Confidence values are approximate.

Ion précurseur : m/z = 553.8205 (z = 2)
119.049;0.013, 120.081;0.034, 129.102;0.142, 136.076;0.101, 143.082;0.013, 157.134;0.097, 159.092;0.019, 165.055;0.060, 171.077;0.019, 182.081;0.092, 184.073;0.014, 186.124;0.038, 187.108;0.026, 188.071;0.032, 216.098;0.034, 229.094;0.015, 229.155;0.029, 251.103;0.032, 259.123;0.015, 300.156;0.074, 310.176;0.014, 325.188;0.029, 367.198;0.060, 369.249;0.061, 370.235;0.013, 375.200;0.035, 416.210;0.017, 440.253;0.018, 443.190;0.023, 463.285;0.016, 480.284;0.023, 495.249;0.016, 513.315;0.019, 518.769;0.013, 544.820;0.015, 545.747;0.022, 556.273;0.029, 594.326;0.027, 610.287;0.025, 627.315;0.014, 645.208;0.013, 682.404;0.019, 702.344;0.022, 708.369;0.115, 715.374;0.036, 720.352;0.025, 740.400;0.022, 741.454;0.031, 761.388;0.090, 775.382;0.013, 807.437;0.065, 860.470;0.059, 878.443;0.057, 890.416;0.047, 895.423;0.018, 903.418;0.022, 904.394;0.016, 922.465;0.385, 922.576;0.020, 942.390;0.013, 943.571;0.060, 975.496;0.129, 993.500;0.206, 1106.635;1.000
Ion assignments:
ion	m/z
prec	1106.635
imm. Y	136.076
y1	182.081
y3	367.198
y6	610.287
y5	495.249
b9(2+)	463.285
prec-18(2+)	544.820
y2	310.176
Assignment: KVLRDGAGKY (90%)
Modifications: none; Precursor error: +1.9 ppm; Cleavages seen: 5 of 9; Source protein: Growth factor receptor-bound protein 2 (GRB2, P62993); Species: Homo sapiens; Precursor neutral mass: 1105.626 Da
Probably co-isolated: LADVNNIGKY (2+, m/z 553.80): b3 300.156, y4 480.284, y5 594.326, b6 627.315, y6 708.369, b7 740.400, y7 807.437, y8 922.465, y9 993.500

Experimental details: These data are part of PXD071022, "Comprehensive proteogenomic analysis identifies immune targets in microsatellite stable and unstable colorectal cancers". The specimen is from Homo sapiens. The sample: material: primary tumor tissue (colon); clinical group: colorectal adenocarcinoma; extract: HLA class I peptides (W6/32 immunoprecipitation). No digest: the peptides were measured without adding a protease. The instrument was Orbitrap Ascend.